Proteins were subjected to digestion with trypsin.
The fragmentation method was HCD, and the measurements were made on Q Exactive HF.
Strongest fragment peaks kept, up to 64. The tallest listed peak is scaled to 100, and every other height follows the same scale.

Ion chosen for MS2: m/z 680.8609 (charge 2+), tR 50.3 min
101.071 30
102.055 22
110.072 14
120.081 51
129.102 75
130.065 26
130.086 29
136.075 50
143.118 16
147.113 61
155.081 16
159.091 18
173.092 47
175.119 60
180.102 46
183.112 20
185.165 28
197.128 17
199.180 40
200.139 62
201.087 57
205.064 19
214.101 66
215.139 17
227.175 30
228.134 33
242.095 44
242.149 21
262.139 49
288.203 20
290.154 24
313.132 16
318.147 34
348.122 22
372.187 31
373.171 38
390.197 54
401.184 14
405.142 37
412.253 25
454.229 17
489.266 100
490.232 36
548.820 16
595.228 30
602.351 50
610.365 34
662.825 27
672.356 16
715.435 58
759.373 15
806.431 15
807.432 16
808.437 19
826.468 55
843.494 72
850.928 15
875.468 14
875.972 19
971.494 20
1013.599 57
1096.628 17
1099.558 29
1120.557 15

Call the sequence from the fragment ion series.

A precursor at m/z 680.8609 with charge 2+ means a neutral mass of 1359.707 Da.

The y series goes from the C-terminus, and its starting value is water plus a proton (19.018):
y1 147.113: +128.095 = K
y2 262.139: +115.026 = D
y3 390.197: +128.058 = Q
y4 489.266: +99.069 = V
y5 602.351: +113.085 = L/I
y6 715.435: +113.084 = L/I
y7 843.494: +128.059 = Q
y9 1013.599: +170.105 = perhaps A + V, or G + L/I (order unknown)
Going from the last y ion to the whole peptide (MH+): 347.12 = a stretch of undetermined residues

Starting from a proton (1.007), the b series reads from the N-terminus:
b2 201.087: +200.080 = perhaps A + E, or C + P (order unknown)
b3 348.122: +147.035 = M(+15.99)
b4 405.142: +57.020 = G
b 759.373: +354.231 = a stretch of undetermined residues

Between the cleavages of b 405.142 and y 843.494, by the precursor mass: 113.09 = L/I

That gives <gap 200.080>M[Oxidation]GLQLLVQDK; these steps do not settle the rest. Leu and Ile weigh the same, so both are written L.

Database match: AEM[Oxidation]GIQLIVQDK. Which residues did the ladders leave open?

200.080: AE, 200.080 by calculation
Total: 1359.707 Da calculated, 1359.707 Da from the precursor.

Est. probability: 99%
Labelled peaks:
ion	m/z
immonium Q	101.071
immonium E	102.055
y1-H2O	129.102
y1-NH3	130.086
y1	147.113
a2	173.092
b2	201.087
y2	262.139
int M[Oxidation]GI	318.147
b3	348.122
y3-H2O	372.187
y3-NH3	373.171
y3	390.197
b4	405.142
int GIQL	412.253
b5-CH4SO	454.229
y4	489.266
y5	602.351
y6	715.435
b7	759.373
y7-NH3	826.468
y7	843.494
y9	1013.599
y10-CH4SO	1096.628